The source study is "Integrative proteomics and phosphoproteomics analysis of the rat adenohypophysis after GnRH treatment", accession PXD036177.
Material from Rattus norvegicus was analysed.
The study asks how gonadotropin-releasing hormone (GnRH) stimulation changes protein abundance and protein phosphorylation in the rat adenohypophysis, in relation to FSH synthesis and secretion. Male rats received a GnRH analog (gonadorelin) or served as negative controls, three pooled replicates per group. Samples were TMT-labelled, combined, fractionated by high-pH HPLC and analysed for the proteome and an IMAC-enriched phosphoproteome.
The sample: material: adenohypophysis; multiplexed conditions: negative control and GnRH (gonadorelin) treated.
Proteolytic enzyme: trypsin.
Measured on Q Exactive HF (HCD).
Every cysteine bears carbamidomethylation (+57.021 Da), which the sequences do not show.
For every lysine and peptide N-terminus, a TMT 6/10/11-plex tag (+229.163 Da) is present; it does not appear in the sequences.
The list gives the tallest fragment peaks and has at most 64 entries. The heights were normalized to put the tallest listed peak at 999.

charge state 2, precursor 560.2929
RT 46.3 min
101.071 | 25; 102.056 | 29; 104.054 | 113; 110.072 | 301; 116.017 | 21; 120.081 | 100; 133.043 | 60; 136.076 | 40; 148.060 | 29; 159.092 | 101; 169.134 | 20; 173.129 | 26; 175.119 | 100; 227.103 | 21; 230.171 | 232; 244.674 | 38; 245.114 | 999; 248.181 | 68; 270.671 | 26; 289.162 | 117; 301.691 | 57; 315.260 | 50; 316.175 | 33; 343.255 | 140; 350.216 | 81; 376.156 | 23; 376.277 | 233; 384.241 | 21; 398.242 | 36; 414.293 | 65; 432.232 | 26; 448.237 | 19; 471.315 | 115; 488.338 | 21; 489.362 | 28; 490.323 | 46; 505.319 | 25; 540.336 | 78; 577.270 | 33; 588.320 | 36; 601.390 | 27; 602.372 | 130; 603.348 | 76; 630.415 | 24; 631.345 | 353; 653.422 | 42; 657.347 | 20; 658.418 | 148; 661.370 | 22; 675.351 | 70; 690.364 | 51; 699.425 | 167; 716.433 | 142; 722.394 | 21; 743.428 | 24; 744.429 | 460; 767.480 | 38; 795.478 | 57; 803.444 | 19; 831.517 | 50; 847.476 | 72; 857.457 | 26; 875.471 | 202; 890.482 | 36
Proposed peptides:
1) IQCLMPE	confident, 98%
Modified residues: only the fixed ones
Calculated monoisotopic mass: 1118.5667 Da
Measured neutral mass: 1118.571 Da
Order taken from the database: none
Identified fragments:
* 101.071 = Q immonium
* 102.056 = E immonium
* 104.054 = M immonium
* 133.043 = C(cam) immonium
* 148.060 = y1
* 227.103 = y2-H2O
* 230.171 = tag ion
* 245.114 = y2
* 315.260 = a1
* 343.255 = b1
* 376.156 = y3
* 471.315 = b2
* 603.348 = a3
* 631.345 = b3
* 716.433 = a4
* 744.429 = b4
* 847.476 = a5
* 857.457 = b5-H2O
* 875.471 = b5